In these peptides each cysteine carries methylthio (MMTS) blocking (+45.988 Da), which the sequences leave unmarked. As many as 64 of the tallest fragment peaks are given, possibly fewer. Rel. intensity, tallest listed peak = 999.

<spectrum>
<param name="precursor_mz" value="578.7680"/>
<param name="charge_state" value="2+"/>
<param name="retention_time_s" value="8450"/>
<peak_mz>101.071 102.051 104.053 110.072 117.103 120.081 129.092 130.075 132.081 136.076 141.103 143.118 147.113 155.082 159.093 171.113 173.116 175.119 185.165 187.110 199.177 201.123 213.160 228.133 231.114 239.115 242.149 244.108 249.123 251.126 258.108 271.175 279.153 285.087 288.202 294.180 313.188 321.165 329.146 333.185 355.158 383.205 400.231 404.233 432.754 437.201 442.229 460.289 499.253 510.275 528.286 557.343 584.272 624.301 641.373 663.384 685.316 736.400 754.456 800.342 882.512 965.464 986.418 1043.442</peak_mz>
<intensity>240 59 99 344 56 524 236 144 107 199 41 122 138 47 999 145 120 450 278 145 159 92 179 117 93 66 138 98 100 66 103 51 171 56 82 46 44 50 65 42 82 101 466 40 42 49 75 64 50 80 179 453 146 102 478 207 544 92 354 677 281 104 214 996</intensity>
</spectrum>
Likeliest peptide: IGWDTFCIR
Conf.: 99%
Modified residues: only the fixed ones | Theoretical neutral mass: 1155.5205 Da | Bonds covered: 8 of 8 | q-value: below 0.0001 | From protein: Collagen alpha-1(XII) chain (COL12A1, P13944) | Residues the ladder does not order: none
Fragment assignments:
120.08 → imm. F
143.12 → a2
159.09 → imm. W
171.11 → b2
175.12 → y1
231.11 → internal TF-H2O
244.11 → internal GW
249.12 → internal TF
271.18 → y2-NH3
288.20 → y2
437.20 → y3
584.27 → y4
685.32 → y5
800.34 → y6
986.42 → y7
1043.44 → y8

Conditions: Organism: Gallus gallus. Sample details: strain: specific-pathogen-free White Leghorn; material: spleen; time: 4 days post-infection. Protease for the digest: trypsin. Spectrometer: Q Exactive.